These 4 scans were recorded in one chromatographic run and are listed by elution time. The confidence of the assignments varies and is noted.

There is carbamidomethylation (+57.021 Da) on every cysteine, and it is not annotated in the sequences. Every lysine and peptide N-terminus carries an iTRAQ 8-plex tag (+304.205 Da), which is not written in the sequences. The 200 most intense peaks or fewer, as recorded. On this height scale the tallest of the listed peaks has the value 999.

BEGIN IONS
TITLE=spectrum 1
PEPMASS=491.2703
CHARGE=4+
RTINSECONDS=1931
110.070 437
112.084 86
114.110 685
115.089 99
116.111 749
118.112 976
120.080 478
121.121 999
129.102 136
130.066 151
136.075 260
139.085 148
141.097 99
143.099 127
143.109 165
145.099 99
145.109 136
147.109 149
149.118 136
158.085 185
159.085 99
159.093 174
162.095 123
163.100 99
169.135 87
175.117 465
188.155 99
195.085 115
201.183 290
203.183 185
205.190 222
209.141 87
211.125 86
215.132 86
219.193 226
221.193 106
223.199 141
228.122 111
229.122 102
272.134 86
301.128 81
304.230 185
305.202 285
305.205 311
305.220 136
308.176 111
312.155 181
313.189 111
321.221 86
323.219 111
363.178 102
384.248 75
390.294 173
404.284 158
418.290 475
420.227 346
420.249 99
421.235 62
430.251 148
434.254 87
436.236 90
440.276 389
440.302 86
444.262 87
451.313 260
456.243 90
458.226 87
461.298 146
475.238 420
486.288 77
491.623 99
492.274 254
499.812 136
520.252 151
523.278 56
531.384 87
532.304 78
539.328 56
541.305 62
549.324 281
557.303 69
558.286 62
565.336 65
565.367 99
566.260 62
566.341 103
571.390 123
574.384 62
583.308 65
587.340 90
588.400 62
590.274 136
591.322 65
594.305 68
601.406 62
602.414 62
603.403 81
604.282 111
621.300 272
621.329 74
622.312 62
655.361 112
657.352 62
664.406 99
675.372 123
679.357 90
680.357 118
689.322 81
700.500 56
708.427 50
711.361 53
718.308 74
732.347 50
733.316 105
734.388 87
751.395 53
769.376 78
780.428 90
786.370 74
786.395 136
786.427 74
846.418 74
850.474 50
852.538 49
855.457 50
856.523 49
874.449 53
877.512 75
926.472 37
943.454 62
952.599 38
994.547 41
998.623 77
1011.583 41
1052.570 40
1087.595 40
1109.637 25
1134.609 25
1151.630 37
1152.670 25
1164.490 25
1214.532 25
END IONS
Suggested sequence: no confident match

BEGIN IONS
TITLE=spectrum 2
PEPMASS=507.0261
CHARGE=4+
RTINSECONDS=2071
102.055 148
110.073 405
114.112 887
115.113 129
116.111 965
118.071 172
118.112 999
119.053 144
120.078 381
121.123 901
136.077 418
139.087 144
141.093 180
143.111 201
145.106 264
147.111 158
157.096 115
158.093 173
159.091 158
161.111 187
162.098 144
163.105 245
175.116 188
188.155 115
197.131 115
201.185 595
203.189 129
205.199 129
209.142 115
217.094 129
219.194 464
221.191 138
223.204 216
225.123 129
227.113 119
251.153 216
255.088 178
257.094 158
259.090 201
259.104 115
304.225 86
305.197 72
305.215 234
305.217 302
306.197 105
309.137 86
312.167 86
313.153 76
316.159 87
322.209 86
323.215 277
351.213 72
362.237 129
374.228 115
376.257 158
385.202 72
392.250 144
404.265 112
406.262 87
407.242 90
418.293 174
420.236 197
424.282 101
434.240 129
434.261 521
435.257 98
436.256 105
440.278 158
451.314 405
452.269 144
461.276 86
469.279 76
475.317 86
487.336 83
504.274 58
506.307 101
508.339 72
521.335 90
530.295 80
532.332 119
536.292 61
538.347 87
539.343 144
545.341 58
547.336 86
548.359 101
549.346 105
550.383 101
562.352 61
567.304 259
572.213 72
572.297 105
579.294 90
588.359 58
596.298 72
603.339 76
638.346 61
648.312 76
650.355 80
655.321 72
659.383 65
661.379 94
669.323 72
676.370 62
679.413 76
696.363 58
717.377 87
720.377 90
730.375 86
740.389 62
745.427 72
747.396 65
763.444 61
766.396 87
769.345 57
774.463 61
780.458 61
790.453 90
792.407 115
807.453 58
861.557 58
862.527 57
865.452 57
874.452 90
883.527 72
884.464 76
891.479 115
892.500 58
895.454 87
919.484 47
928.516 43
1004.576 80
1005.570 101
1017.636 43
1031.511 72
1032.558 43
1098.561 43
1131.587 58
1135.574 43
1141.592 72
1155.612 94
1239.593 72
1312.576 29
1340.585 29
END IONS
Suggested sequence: no reliable match

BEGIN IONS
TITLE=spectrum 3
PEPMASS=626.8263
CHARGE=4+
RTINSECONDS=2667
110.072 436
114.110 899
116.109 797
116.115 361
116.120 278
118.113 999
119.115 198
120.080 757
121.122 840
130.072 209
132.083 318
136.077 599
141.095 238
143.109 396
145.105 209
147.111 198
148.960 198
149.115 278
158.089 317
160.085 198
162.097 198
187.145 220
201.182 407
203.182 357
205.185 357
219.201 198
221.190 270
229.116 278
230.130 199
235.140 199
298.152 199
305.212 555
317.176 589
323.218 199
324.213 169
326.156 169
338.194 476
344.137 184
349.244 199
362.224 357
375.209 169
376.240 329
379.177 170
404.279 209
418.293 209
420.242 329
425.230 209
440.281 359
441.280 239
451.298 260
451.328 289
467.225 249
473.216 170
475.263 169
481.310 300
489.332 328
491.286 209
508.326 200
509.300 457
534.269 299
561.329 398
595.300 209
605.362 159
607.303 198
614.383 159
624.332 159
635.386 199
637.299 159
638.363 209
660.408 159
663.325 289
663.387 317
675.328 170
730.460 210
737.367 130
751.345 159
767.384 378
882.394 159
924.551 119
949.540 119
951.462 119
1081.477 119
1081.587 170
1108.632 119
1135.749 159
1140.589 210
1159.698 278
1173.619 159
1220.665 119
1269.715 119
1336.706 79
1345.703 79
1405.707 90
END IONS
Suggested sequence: no confident match

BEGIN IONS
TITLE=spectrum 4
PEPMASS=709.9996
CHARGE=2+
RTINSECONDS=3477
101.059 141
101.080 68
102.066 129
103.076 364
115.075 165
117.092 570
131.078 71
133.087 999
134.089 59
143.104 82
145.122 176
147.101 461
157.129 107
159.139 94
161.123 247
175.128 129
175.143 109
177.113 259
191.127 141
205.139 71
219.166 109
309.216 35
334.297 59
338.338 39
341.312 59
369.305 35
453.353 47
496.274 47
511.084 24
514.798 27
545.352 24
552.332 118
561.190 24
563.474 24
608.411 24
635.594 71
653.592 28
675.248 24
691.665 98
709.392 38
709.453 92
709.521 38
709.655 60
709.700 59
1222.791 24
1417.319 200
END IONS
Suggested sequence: unidentified

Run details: organism=Felis catus. Sample conditions: time: 7 days post-infection. Peptides were generated by digestion with trypsin. Spectra were acquired on TripleTOF 5600.